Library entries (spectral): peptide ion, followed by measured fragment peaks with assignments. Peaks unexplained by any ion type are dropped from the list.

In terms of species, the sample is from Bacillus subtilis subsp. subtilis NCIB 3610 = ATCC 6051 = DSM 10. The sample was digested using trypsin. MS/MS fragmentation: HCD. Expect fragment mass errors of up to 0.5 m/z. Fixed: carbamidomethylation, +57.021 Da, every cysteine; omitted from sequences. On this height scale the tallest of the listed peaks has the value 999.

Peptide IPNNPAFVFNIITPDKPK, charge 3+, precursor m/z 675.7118
244.1 [86] = y(2)
372.2 [65] = y(3)
536.2 [104] = b(5)
584.2 [197] = y(5)
585.3 [78] = y(5) 13C
685.3 [180] = y(6)
754.3 [84] = b(7)
798.4 [155] = y(7)
799.4 [97] = y(7) 13C
853.4 [110] = b(8)
898.9 [169] = y(16)-H2O²⁺
907.9 [999] = y(16)²⁺
Confidence in the match: 0.99

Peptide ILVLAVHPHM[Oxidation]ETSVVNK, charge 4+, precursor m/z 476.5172
227.2 [548] = b(2)
261.2 [474] = y(2)
308.2 [325] = b(3)-H2O
360.1 [245] = y(3)
526.7 [364] = y(14)³⁺
546.2 [168] = y(5)
579.4 [649] = y(10)²⁺
597.6 [414] = y(16)³⁺
647.5 [241] = y(6)
697.6 [246] = y(12)²⁺
733.1 [957] = y(13)²⁺
789.7 [999] = y(14)²⁺
1157.6 [263] = y(10)
Confidence in the match: 0.99

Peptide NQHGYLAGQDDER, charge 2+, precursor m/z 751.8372
226.1 [152] = b(2)-NH3
243.1 [127] = b(2)
304.2 [940] = y(2)
351.1 [72] = y(6)-H2O²⁺
362.1 [287] = b(3)-H2O
380.2 [339] = b(3)
419.1 [231] = y(3) or b(4)-H2O
437.1 [148] = b(4)
534.1 [62] = y(4)
572.2 [89] = a(5)
583.0 [65] = b(5)-NH3
600.2 [206] = b(5)
621.8 [81] = y(11)-H2O²⁺
630.9 [982] = y(11)²⁺
662.2 [69] = y(5)
719.2 [456] = y(6)
720.2 [71] = y(6) 13C
784.3 [100] = b(7)
790.3 [468] = y(7)
791.3 [104] = y(7) 13C
903.3 [450] = y(8)
904.5 [114] = y(8) 13C
1066.5 [262] = y(9)
1067.5 [132] = y(9) 13C
1123.5 [999] = y(10)
1124.5 [451] = y(10) 13C
Confidence in the match: 0.99

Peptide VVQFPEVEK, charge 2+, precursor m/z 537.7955
258.1 [191] = y(2)-H2O
276.2 [241] = y(2)
301.2 [224] = y(5)²⁺
327.2 [242] = b(3)
375.4 [332] = y(3)
504.2 [115] = y(4)
601.2 [999] = y(5)
602.3 [274] = y(5) 13C
748.3 [590] = y(6)
749.3 [108] = y(6) 13C
858.4 [127] = y(7)-H2O
876.4 [310] = y(7)
877.3 [129] = y(7) 13C
Confidence in the match: 0.99